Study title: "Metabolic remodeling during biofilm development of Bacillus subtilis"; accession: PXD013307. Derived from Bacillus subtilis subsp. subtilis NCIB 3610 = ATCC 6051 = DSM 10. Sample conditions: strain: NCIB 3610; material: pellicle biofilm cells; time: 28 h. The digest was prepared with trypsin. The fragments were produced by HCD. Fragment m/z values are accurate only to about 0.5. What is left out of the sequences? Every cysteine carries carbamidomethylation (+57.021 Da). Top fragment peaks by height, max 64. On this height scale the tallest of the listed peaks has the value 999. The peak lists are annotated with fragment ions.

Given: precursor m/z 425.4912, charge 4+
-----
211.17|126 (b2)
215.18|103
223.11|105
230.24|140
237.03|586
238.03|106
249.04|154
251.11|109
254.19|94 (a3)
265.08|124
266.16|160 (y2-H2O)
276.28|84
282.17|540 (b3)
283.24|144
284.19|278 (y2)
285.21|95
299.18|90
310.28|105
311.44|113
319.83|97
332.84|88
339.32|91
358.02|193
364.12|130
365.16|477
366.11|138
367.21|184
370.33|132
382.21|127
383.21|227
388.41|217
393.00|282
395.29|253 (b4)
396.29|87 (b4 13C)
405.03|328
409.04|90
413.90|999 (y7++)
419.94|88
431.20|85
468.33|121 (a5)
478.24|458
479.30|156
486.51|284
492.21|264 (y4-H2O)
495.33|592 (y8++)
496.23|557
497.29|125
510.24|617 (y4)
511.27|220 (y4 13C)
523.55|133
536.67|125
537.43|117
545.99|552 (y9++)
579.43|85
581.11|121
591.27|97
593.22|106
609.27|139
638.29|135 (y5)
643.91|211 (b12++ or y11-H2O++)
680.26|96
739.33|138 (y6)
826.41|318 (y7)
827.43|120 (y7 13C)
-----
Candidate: LPAITLTYSTKPEHK
Match probability: 99%
Elemental formula: C78H127N19O23
Calculated monoisotopic mass: 1697.9352 Da
Mass error: +0.3 ppm
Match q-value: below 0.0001
Measured neutral mass: 1697.936 Da
Order not shown by the fragments: L1-P2, T5-L6, P12-E13, H14-K15